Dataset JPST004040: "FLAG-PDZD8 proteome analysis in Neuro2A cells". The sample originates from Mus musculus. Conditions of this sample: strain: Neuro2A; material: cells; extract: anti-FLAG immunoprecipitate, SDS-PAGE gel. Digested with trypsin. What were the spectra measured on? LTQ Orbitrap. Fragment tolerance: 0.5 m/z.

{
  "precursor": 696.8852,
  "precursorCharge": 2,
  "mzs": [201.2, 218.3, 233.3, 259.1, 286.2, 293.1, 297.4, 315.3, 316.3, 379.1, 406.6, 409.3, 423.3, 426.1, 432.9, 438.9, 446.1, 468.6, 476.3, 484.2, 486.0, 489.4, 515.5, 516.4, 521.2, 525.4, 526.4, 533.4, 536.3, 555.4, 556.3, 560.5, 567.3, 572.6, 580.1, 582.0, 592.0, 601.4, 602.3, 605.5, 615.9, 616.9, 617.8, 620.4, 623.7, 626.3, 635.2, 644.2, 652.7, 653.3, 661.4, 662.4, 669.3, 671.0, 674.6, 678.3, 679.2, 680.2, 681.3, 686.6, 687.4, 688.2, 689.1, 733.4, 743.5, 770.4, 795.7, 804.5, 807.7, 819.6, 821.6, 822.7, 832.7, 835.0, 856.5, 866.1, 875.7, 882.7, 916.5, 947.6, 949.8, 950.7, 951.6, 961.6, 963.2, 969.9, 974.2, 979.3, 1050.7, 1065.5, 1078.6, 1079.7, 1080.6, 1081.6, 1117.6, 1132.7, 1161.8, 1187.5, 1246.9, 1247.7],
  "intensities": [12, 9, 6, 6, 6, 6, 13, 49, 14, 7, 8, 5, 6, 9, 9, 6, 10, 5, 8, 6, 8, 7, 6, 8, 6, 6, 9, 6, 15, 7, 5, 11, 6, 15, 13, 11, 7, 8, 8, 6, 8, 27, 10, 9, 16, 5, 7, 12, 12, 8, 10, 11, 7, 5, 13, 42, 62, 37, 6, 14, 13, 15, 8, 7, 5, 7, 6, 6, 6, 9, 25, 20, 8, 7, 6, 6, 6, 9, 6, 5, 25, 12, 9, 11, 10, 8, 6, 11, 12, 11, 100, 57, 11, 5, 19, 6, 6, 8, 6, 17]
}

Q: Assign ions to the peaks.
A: 201.2 = y_2-NH3 | 218.3 = y_2 | 297.4 = y_3-H2O | 315.3 = y_3 | 533.4 = a_4 | 555.4 = y_5-NH3 | 572.6 = y_5 | 623.7 = y_10++ | 688.2 = precursor-H2O++ | 804.5 = b_6-NH3 | 821.6 = b_6 | 832.7 = y_7 | 949.8 = b_7 | 950.7 = b_7 M+1 | 961.6 = y_8 | 1078.6 = b_8 | 1079.7 = b_8 M+1 | 1117.6 = y_9 | 1246.9 = b_10

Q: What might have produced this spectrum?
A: FKREFIQEPAK [0.99]

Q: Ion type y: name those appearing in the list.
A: y2, y3, y5, y7, y8, y9 and y10.

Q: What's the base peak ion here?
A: m/z 1078.6 is identified as b_8, representing the first 8 residues (FKREFIQE), charge 1+.